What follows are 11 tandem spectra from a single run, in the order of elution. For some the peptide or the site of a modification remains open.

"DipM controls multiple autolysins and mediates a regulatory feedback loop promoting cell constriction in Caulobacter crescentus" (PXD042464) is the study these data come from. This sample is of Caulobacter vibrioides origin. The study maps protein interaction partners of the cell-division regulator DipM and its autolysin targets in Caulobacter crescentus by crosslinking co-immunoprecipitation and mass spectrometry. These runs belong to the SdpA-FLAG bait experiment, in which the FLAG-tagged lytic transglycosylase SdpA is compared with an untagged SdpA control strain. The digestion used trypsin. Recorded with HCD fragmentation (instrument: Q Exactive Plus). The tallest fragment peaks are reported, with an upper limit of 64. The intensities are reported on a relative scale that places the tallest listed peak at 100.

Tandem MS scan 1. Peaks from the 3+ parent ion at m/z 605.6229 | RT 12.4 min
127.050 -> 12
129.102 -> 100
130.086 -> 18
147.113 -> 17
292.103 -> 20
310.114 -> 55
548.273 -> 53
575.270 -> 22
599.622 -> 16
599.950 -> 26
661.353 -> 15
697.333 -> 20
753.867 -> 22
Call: GDHLDKPEFDKEQEK (prob. 0.90)
Modifications: none
Explained peaks:
127.050 -> 12 "?"
129.102 -> 100 "y(1)-H2O"
130.086 -> 18 "y(1)-NH3"
147.113 -> 17 "y(1)"
292.103 -> 20 "b(3)-H2O"
310.114 -> 55 "b(3)"
548.273 -> 53 "y(13)+++"
575.270 -> 22 "y(9)++"
599.622 -> 16 "precursor-H2O+++"
599.950 -> 26 "precursor-NH3+++"
661.353 -> 15 "y(5)"
697.333 -> 20 "b(12)-H2O++"
753.867 -> 22 "?"

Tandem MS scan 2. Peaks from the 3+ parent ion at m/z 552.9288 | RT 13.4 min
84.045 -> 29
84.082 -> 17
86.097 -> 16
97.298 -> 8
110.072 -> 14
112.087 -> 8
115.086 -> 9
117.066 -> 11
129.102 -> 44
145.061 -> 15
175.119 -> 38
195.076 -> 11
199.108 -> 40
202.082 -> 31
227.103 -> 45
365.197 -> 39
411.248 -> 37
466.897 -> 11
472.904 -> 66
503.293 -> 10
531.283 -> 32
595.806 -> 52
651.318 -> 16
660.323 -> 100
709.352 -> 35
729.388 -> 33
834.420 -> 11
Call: [Gln->pyro-Glu]-QEPEEARPGPGDHVR (prob. 0.90)
Modifications: cyclisation to pyroglutamate on the N-terminus
Explained peaks:
84.045 -> 29 "a(1)"
84.082 -> 17 "?"
86.097 -> 16 "?"
97.298 -> 8 "?"
110.072 -> 14 "immonium H"
112.087 -> 8 "immonium R-NH3"
115.086 -> 9 "?"
117.066 -> 11 "?"
129.102 -> 44 "?"
145.061 -> 15 "?"
175.119 -> 38 "y(1)"
195.076 -> 11 "?"
199.108 -> 40 "int EP-CO"
202.082 -> 31 "?"
227.103 -> 45 "int EP"
365.197 -> 39 "?"
411.248 -> 37 "y(3)"
466.897 -> 11 "?"
472.904 -> 66 "y(13)+++"
503.293 -> 10 "?"
531.283 -> 32 "y(10)++"
595.806 -> 52 "y(11)++"
651.318 -> 16 "y(12)-H2O++"
660.323 -> 100 "y(12)++"
709.352 -> 35 "?"
729.388 -> 33 "?"
834.420 -> 11 "y(8)"

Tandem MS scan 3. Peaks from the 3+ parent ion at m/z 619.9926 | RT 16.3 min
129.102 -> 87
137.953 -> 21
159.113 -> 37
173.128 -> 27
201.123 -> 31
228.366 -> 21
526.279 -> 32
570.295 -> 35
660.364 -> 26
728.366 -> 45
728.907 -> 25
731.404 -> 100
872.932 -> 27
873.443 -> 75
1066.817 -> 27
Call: LSSDKAGPDKQAAEALTR (prob. 0.60)
Explained peaks:
129.102 -> 87 "?"
137.953 -> 21 "?"
159.113 -> 37 "?"
173.128 -> 27 "a(2)"
201.123 -> 31 "b(2)"
228.366 -> 21 "?"
526.279 -> 32 "?"
570.295 -> 35 "?"
660.364 -> 26 "y(6)"
728.366 -> 45 "?"
728.907 -> 25 "?"
731.404 -> 100 "y(7)"
872.932 -> 27 "y(17)++"
873.443 -> 75 "?"
1066.817 -> 27 "?"

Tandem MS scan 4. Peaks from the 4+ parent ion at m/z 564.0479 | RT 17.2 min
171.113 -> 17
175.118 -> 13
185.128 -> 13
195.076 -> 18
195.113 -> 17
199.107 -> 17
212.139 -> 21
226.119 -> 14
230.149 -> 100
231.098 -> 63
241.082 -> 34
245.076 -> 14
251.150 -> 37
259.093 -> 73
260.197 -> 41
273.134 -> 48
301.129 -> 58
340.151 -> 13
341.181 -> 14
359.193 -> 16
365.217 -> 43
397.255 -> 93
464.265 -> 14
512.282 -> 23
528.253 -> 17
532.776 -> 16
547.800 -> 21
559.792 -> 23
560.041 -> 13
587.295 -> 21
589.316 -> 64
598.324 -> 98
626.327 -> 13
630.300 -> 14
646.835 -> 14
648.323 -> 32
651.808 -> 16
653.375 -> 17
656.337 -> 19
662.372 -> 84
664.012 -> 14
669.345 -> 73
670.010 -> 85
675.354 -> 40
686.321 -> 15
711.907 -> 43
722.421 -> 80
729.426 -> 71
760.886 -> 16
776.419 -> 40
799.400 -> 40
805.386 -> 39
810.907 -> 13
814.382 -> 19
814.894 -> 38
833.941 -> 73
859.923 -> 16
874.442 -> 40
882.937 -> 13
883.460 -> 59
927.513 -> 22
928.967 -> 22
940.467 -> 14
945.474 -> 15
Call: no peptide assigned

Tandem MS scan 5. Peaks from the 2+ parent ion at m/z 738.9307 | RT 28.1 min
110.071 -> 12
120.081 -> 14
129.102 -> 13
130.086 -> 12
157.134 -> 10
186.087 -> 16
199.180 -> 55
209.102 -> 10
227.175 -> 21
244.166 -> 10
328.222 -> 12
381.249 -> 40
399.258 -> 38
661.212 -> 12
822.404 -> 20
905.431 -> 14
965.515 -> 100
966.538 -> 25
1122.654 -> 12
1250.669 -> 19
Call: LITAIPERIDAHK (prob. 0.90)
Modifications: none
Explained peaks:
110.071 -> 12 "immonium H"
120.081 -> 14 "?"
129.102 -> 13 "y(1)-H2O"
130.086 -> 12 "y(1)-NH3"
157.134 -> 10 "?"
186.087 -> 16 "?"
199.180 -> 55 "a(2)"
209.102 -> 10 "int AH"
227.175 -> 21 "b(2)"
244.166 -> 10 "?"
328.222 -> 12 "b(3)"
381.249 -> 40 "b(4)-H2O"
399.258 -> 38 "b(4)"
661.212 -> 12 "?"
822.404 -> 20 "?"
905.431 -> 14 "?"
965.515 -> 100 "y(8)"
966.538 -> 25 "?"
1122.654 -> 12 "b(10)"
1250.669 -> 19 "y(11)"

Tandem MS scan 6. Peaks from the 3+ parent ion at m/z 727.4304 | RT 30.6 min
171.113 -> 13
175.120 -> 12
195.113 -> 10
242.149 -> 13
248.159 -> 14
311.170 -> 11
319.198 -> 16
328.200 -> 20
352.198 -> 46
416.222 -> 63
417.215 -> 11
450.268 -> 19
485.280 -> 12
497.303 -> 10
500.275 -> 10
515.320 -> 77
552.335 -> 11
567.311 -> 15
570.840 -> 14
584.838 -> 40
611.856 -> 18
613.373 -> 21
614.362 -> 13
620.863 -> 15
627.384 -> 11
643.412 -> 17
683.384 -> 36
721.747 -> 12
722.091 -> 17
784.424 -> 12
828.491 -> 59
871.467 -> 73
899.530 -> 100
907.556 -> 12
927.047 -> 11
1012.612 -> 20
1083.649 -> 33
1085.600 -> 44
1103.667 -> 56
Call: KAQTALKDLQAIAGQKPVATK (prob. 0.99)
Modifications: none
Explained peaks:
171.113 -> 13 "?"
175.120 -> 12 "?"
195.113 -> 10 "?"
242.149 -> 13 "?"
248.159 -> 14 "y(2)"
311.170 -> 11 "b(3)-NH3"
319.198 -> 16 "y(3)"
328.200 -> 20 "b(3)"
352.198 -> 46 "?"
416.222 -> 63 "?"
417.215 -> 11 "?"
450.268 -> 19 "y(9)++"
485.280 -> 12 "?"
497.303 -> 10 "y(5)-H2O"
500.275 -> 10 "?"
515.320 -> 77 "y(5)"
552.335 -> 11 "?"
567.311 -> 15 "?"
570.840 -> 14 "?"
584.838 -> 40 "b(11)++"
611.856 -> 18 "?"
613.373 -> 21 "b(6)"
614.362 -> 13 "?"
620.863 -> 15 "?"
627.384 -> 11 "?"
643.412 -> 17 "y(6)"
683.384 -> 36 "?"
721.747 -> 12 "precursor-NH3+++"
722.091 -> 17 "?"
784.424 -> 12 "?"
828.491 -> 59 "y(8)"
871.467 -> 73 "?"
899.530 -> 100 "y(9)"
907.556 -> 12 "?"
927.047 -> 11 "y(18)++"
1012.612 -> 20 "y(10)"
1083.649 -> 33 "y(11)"
1085.600 -> 44 "?"
1103.667 -> 56 "?"
Probably mixed in: AVAETISTGPIPGSR (2+, m/z 728.39): b(2) 171.113, y(1) 175.120, b(3) 242.149, y(4) 416.222, y(7) 683.384, y(9) 871.467, y(11) 1085.600

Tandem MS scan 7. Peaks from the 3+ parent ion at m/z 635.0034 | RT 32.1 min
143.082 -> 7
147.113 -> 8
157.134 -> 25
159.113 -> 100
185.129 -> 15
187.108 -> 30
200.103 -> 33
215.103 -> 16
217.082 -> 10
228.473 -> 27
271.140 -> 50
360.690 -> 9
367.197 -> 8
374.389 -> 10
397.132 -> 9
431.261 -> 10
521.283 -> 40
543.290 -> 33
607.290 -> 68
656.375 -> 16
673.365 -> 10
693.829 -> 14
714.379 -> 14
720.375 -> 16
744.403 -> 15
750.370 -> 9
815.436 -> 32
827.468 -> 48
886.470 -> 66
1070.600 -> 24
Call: LAGAKGDTLVDAAIGQM[Oxidation]GAK (prob. 0.90)
Modifications: oxidation on M17
Explained peaks:
143.082 -> 7 "?"
147.113 -> 8 "y(1)"
157.134 -> 25 "a(2)"
159.113 -> 100 "?"
185.129 -> 15 "b(2)"
187.108 -> 30 "?"
200.103 -> 33 "int AGA"
215.103 -> 16 "?"
217.082 -> 10 "?"
228.473 -> 27 "?"
271.140 -> 50 "?"
360.690 -> 9 "y(7)++"
367.197 -> 8 "?"
374.389 -> 10 "?"
397.132 -> 9 "?"
431.261 -> 10 "?"
521.283 -> 40 "b(11)++"
543.290 -> 33 "y(6)-CH4SO"
607.290 -> 68 "y(6)"
656.375 -> 16 "y(7)-CH4SO"
673.365 -> 10 "?"
693.829 -> 14 "?"
714.379 -> 14 "b(8)"
720.375 -> 16 "y(7)"
744.403 -> 15 "?"
750.370 -> 9 "?"
815.436 -> 32 "?"
827.468 -> 48 "b(9)"
886.470 -> 66 "?"
1070.600 -> 24 "?"

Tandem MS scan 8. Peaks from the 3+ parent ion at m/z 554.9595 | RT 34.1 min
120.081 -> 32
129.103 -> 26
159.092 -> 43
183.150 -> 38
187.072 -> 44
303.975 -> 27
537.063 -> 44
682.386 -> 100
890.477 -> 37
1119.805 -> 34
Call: EGAPLAAYHAPPLEAR (prob. 0.60)
Explained peaks:
120.081 -> 32 "?"
129.103 -> 26 "?"
159.092 -> 43 "?"
183.150 -> 38 "?"
187.072 -> 44 "b(2)"
303.975 -> 27 "?"
537.063 -> 44 "?"
682.386 -> 100 "y(6)"
890.477 -> 37 "y(8)"
1119.805 -> 34 "?"

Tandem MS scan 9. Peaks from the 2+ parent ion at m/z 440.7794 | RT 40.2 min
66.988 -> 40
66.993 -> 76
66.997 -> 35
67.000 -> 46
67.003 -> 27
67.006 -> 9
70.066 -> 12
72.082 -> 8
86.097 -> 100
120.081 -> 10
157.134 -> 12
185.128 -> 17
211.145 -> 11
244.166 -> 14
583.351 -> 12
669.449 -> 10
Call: IALPLEPK (prob. 0.90)
Modifications: none
Explained peaks:
66.988 -> 40 "?"
66.993 -> 76 "?"
66.997 -> 35 "?"
67.000 -> 46 "?"
67.003 -> 27 "?"
67.006 -> 9 "?"
70.066 -> 12 "immonium P"
72.082 -> 8 "?"
86.097 -> 100 "immonium L/I"
120.081 -> 10 "?"
157.134 -> 12 "a(2)"
185.128 -> 17 "b(2)"
211.145 -> 11 "?"
244.166 -> 14 "y(2)"
583.351 -> 12 "y(5)"
669.449 -> 10 "?"

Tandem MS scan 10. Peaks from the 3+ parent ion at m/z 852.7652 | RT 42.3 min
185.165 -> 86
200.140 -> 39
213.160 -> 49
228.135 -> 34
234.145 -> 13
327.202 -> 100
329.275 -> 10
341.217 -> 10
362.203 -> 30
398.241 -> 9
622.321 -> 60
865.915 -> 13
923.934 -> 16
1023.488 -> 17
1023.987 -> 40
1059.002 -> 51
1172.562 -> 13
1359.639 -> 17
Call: VINIASIDGQSVTKDETYPYGASK (prob. 0.90)
Modifications: none
Explained peaks:
185.165 -> 86 "a(2)"
200.140 -> 39 "int IN-CO"
213.160 -> 49 "b(2)"
228.135 -> 34 "int IN"
234.145 -> 13 "y(2)"
327.202 -> 100 "b(3)"
329.275 -> 10 "?"
341.217 -> 10 "int INI"
362.203 -> 30 "y(4)"
398.241 -> 9 "?"
622.321 -> 60 "y(6)"
865.915 -> 13 "y(16)++"
923.934 -> 16 "?"
1023.488 -> 17 "y(19)++"
1023.987 -> 40 "y(19)++ 13C"
1059.002 -> 51 "y(20)++"
1172.562 -> 13 "y(22)++"
1359.639 -> 17 "y(12)"

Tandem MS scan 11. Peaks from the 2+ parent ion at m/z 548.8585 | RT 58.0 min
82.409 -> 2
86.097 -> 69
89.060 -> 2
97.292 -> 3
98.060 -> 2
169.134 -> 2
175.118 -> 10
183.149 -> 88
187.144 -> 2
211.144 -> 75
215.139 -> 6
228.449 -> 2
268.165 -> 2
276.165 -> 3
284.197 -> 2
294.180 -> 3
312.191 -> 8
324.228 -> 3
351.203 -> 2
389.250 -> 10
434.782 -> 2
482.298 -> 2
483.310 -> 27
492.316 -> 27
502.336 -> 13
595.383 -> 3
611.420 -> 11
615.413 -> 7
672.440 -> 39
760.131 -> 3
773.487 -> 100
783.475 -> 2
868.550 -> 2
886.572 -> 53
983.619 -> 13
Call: LPLTGLILTR (prob. 0.99)
Modifications: none
Explained peaks:
82.409 -> 2 "?"
86.097 -> 69 "immonium L/I"
89.060 -> 2 "?"
97.292 -> 3 "?"
98.060 -> 2 "?"
169.134 -> 2 "?"
175.118 -> 10 "y(1)"
183.149 -> 88 "a(2)"
187.144 -> 2 "int LT-CO"
211.144 -> 75 "b(2)"
215.139 -> 6 "int LT"
228.449 -> 2 "?"
268.165 -> 2 "?"
276.165 -> 3 "y(2)"
284.197 -> 2 "int GLI"
294.180 -> 3 "int PLT-H2O"
312.191 -> 8 "int PLT"
324.228 -> 3 "b(3)"
351.203 -> 2 "?"
389.250 -> 10 "y(3)"
434.782 -> 2 "y(8)-H2O++"
482.298 -> 2 "b(5)"
483.310 -> 27 "y(9)-H2O++"
492.316 -> 27 "y(9)++"
502.336 -> 13 "y(4)"
595.383 -> 3 "b(6)"
611.420 -> 11 "?"
615.413 -> 7 "y(5)"
672.440 -> 39 "y(6)"
760.131 -> 3 "?"
773.487 -> 100 "y(7)"
783.475 -> 2 "?"
868.550 -> 2 "y(8)-H2O"
886.572 -> 53 "y(8)"
983.619 -> 13 "y(9)"